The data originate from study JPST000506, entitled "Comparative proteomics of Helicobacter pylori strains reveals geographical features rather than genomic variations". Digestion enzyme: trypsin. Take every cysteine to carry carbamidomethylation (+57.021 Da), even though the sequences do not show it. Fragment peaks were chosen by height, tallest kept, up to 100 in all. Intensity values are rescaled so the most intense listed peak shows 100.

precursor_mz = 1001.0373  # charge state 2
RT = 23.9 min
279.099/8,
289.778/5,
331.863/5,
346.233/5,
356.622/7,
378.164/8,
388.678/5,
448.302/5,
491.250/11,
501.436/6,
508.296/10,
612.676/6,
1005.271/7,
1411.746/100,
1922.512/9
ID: N(deam)YVLVPDNVISLLAENAR
ID confidence: 55%
Other possibilities: none
Ions assigned: 1411.746 = y13, 491.250 = b4, 279.099 = b2, 378.164 = b3